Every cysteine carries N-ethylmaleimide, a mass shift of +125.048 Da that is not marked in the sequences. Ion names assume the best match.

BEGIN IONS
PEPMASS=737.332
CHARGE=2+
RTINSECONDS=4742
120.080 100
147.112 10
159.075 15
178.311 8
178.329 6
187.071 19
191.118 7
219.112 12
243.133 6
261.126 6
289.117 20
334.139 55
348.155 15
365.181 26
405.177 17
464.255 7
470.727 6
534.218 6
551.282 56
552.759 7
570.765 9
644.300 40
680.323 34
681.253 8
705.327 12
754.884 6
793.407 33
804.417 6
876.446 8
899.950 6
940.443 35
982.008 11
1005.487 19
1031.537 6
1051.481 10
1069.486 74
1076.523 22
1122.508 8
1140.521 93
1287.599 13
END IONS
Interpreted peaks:
y1 +K: 147.11
y2 +W(+31.99): 365.18
y4 +SV: 551.28
y5 +E: 680.32
y6 +L: 793.41
y7 +M(+15.99): 940.44
y7 2+: 470.73
y8 +E: 1069.49
y9 +A: 1140.52
y9 2+: 570.77
y10 +F: 1287.60
y10 2+: 644.30
b2 +DA: 187.07
b3 +F: 334.14
b4 +A: 405.18
b5 +E: 534.22
b6 +M(+15.99): 681.25
y2-NH3: 348.16
y7-CH4SO: 876.45
y8-CH4SO: 1005.49
y8-H2O: 1051.48
y9-CH4SO: 1076.52
y9-H2O: 1122.51
a2: 159.08
parent-CH4SO 2+: 705.33
internal AF-CO: 191.12
internal AF: 219.11
internal LE: 243.13
internal M(+15.99)L: 261.13
Imm-F: 120.08
Rank 1: DAFAEM(+15.99)LESVW(+31.99)K (fairly confident, 90%)
Formula: C65H96N14O23S; Calculated monoisotopic mass: 1472.6493 Da; Share of listed intensity explained: 90%; Cleavages seen: 9 of 11; Neutral mass: 1472.649 Da; Order taken from the database: D1-A2, S9-V10

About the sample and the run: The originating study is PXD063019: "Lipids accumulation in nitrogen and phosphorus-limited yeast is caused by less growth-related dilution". The study's record names Yarrowia lipolytica and Rhodotorula toruloides. Protease used: trypsin. Note that fragmentation was by HCD.